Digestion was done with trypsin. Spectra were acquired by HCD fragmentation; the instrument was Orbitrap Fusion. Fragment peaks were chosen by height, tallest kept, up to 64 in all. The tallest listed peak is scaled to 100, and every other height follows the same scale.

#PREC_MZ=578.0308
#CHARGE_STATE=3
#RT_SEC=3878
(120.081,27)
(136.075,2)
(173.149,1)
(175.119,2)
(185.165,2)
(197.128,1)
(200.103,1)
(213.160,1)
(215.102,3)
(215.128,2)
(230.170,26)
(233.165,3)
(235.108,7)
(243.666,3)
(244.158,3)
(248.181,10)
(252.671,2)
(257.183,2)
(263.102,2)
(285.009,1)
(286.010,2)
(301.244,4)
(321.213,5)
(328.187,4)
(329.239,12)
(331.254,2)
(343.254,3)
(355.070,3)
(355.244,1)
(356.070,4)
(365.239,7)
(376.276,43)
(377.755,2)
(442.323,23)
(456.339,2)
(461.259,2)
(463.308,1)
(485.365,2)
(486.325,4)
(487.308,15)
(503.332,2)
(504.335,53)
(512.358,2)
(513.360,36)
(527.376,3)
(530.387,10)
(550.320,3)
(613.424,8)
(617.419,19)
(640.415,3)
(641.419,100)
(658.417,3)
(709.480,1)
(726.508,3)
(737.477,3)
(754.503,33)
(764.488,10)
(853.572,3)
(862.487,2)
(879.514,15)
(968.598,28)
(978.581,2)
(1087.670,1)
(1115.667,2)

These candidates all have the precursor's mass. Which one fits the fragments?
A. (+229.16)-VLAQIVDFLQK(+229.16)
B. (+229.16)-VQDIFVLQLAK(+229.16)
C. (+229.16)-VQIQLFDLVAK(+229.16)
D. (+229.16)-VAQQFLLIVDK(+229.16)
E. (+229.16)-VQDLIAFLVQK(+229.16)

(+229.16)-VLAQIVDFLQK(+229.16), candidate A. b and y ions with a match: 15 for A, 2 for B, 2 for C, 2 for D and 4 for E.

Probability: 0.99
Fragment ions: immonium F at 120.081 | internal IV-CO at 185.165 | internal AQ at 200.103 | internal IV at 213.160 | internal VD at 215.102 | whole tag at 230.170 | internal DF-CO at 235.108 | y2-NH3++ at 244.158 | y2++ at 252.671 | internal DF at 263.102 | a1+ at 301.244 | internal IVD at 328.187 | b1+ at 329.239 | y1+ at 376.276 | b2+ at 442.323 | a3+ at 485.365 | y2-H2O+ at 486.325 | y2-NH3+ at 487.308 | y2+ at 504.335 | b3+ at 513.360 | a4+ at 613.424 | y3+ at 617.419 | b4+ at 641.419 | a5+ at 726.508 | b5-NH3+ at 737.477 | b5+ at 754.503 | y4+ at 764.488 | b6+ at 853.572 | y5-NH3+ at 862.487 | y5+ at 879.514 | b7+ at 968.598 | y6+ at 978.581 | a8+ at 1087.670 | b8+ at 1115.667